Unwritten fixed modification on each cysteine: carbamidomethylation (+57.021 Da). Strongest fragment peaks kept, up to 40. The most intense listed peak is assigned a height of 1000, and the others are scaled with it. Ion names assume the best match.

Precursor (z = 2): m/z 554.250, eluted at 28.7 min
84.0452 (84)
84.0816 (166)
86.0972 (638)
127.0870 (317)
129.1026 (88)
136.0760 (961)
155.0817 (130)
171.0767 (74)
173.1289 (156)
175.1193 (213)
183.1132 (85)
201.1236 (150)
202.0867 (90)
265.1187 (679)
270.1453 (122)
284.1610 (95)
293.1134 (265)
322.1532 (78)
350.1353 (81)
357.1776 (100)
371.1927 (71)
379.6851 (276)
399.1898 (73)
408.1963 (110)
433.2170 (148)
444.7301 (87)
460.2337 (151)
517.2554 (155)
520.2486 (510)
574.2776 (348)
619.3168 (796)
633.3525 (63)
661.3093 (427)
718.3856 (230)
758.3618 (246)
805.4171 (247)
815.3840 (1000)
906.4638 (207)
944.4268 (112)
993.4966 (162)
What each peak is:
m/z 175.1193: y1+
m/z 460.2337: y4+
m/z 517.2554: y5+
m/z 574.2776: y6+
m/z 661.3093: y7+
m/z 758.3618: y8+
m/z 379.6851: y8++
m/z 815.3840: y9+
m/z 408.1963: y9++
m/z 944.4268: y10+
m/z 293.1134: b2+
m/z 350.1353: b3+
m/z 322.1532: y7-H2O++
m/z 399.1898: y9-H2O++
m/z 265.1187: a2+
m/z 127.0870: internal-GP-CO
m/z 155.0817: internal-GP
m/z 84.0452: imm E-H2O
m/z 136.0760: imm Y
Candidate: YEGPSGGPGMR
Chance of being right: 99%
Calculated mass: 1106.4815 Da
Cleavages seen: 8 of 10
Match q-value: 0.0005
Organism: Methanococcus maripaludis
Measured neutral mass: 1106.485 Da

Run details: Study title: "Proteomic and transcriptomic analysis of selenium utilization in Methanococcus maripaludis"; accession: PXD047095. The sample was taken from Methanococcus maripaludis. Sample conditions: strain: JJ (DSM 2067); genome: CP026606; material: cells; medium: McSe medium. Protease: trypsin. The measurements used Q Exactive as the mass spectrometer and HCD for fragmentation.